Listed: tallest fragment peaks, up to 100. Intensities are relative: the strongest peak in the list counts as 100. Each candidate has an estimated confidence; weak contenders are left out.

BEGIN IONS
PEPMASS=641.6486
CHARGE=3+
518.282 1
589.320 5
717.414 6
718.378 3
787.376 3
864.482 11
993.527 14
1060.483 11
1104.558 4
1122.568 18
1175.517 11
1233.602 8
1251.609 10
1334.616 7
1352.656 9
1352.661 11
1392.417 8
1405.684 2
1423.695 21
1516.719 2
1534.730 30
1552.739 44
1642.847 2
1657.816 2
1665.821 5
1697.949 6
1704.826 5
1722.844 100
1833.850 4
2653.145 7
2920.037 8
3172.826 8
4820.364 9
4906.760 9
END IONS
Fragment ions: y4 at 518.282, y5 at 589.320, y6 at 717.414, y7 at 864.482, y8 at 993.527, y9-H2O at 1104.558, y9 at 1122.568, y10-H2O at 1233.602, y10 at 1251.609, b12 at 1334.616, y11 at 1352.656, y12-H2O at 1405.684, y12 at 1423.695, y13-H2O at 1534.730, y13 at 1552.739, y14 at 1665.821, y15-H2O at 1704.826, y15 at 1722.844
Sequences that fit:
1) AEGIEATEEEFKAELEK | very strong
Modifications: none
Mass error: +4.3 ppm
Intensity explained: 75%
Cleavages seen: 12 of 16
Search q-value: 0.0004
Protein match: Trigger factor (tig, Q180E9)
Observed mass: 1921.924 Da
Residues the ladder does not order: A1-E2, E14-K17

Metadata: The sample under study is from Clostridioides difficile 630. Bead-beating lysis, reduction/alkylation, Lys-C/trypsin digestion, C18 desalting, ZIC-HILIC fractionation into 10 fractions; nanoLC C18 (120 min gradient) on Apex Ultra 7 T FT-ICR, data-dependent MS/MS; 15N metabolic labelling of vegetative cells. Recorded for this sample: strain: 630; method: 15N metabolic labelling; ZIC-HILIC fractionation; nanoLC FT-ICR MS/MS. Peptides were generated by digestion with trypsin.